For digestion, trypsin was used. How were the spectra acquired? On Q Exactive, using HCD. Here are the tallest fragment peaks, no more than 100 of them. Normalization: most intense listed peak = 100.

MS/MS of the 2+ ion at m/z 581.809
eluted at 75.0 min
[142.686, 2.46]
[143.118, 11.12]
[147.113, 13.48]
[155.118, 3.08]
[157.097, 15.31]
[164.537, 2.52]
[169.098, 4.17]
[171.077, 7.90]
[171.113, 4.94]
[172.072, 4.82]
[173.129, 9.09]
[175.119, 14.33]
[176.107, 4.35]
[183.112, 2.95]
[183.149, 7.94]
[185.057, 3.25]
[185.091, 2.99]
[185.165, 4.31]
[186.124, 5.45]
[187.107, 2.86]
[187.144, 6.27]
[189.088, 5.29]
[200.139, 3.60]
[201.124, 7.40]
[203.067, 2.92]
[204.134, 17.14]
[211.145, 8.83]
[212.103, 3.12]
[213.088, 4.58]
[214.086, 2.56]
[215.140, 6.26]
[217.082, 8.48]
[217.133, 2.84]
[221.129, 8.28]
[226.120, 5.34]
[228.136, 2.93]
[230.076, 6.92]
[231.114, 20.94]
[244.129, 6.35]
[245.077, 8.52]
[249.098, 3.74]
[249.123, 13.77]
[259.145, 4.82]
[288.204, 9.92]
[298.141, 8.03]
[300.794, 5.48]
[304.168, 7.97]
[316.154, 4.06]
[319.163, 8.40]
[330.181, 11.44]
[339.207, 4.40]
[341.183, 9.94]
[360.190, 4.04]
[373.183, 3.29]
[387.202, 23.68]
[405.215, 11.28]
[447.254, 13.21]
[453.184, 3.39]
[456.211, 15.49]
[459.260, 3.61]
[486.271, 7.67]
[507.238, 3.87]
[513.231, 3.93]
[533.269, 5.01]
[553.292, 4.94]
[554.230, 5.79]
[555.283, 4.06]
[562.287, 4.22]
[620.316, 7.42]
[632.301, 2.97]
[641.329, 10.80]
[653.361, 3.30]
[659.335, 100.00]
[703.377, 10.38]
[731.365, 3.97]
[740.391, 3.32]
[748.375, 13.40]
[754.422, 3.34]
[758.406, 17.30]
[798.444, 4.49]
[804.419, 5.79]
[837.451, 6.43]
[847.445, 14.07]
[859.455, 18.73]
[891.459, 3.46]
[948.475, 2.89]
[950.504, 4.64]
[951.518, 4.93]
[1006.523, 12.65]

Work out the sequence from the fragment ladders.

From precursor m/z 581.809 and charge 2+, the neutral mass comes to 1161.603 Da.

y series, C-terminal end first, starting from the mass of water plus a proton (19.018):
y1 147.113: +128.095 = K
y2 204.134: +57.021 = G
y3 319.163: +115.029 = D
y4 447.254: +128.091 = K
y5 562.287: +115.033 = D
y6 659.335: +97.048 = P
y7 758.406: +99.071 = V
y8 859.455: +101.049 = T
y9 1006.523: +147.068 = F
The last y ion falls 156.09 short of MH+, which corresponds to maybe R, or G + V; order not shown

b series, N-terminal residue first, counted from a proton (1.007):
b(n) 157.097: +156.090 = maybe R, or G + V; order not shown
b(n) 304.168: +147.071 = F
b(n) 405.215: +101.047 = T

Partial sequence: {156.090}FTVPDKDGK.

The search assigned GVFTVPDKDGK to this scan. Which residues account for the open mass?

Gap 156.090 -> GV (156.090)
The whole peptide comes to 1161.603 Da, against 1161.603 measured.

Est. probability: 99%
Explained peaks: y1 (147.113) | b2 (157.097) | TV-CO internal (173.129) | TV-H2O internal (183.112) | PD-CO internal (185.091) | y2-H2O (186.124) | y2-NH3 (187.107) | TV internal (201.124) | y2 (204.134) | PD internal (213.088) | FT-CO internal (221.129) | FT-H2O internal (231.114) | DK internal (244.129) | FT internal (249.123) | b3 (304.168) | y3 (319.163) | PDK internal (341.183) | b4-H2O (387.202) | b4 (405.215) | y4 (447.254) | PDKD internal (456.211) | b5-H2O (486.271) | PDKDG internal (513.231) | y10^2 (553.292) | y5 (562.287) | y6-H2O (641.329) | y6 (659.335) | y7-H2O (740.391) | y7 (758.406) | y8 (859.455) | y9 (1006.523)